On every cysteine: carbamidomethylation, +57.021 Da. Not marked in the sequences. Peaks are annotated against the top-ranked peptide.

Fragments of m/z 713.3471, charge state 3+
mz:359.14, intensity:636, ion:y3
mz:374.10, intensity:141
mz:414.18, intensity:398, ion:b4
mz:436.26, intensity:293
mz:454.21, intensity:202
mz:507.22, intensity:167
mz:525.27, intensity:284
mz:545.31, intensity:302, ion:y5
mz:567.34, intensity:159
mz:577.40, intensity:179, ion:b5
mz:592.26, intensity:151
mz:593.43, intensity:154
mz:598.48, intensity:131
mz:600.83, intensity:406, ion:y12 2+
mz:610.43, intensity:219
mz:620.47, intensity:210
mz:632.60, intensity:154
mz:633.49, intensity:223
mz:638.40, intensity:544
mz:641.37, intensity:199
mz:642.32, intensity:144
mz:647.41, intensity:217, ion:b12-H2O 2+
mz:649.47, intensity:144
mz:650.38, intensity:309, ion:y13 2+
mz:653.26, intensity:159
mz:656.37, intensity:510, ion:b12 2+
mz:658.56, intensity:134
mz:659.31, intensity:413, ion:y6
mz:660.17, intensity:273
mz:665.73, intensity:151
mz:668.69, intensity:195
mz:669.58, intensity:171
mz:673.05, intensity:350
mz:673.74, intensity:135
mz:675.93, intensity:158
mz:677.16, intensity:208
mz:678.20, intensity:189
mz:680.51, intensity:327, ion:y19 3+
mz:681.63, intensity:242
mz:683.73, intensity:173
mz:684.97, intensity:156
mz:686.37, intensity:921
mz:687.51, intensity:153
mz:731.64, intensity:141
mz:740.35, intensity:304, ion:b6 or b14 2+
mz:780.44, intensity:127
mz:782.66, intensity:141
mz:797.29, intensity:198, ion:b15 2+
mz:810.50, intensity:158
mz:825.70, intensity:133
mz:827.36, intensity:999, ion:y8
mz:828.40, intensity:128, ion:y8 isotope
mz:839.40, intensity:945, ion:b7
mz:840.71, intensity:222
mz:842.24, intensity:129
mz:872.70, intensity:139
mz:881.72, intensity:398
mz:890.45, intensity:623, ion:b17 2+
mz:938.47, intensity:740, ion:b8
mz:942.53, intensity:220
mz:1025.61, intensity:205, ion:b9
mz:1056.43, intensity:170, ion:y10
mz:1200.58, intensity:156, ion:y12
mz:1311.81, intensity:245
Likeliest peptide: VRASYYVVSGNDPANGEPSR [confident, 99%]
Calculated monoisotopic mass: 2137.0188 Da
Share of listed intensity explained: 47%
Precursor neutral mass: 2137.019 Da

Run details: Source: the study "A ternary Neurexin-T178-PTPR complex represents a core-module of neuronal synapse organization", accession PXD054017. Species in the dataset: Mus musculus and Rattus norvegicus. Sample details: material: brain membrane fraction; treatment: affinity purification with anti-GBRG2; method: Orbitrap Elite, CID top10. Protease for the digest: trypsin. Expect fragment mass errors of up to 0.5 m/z.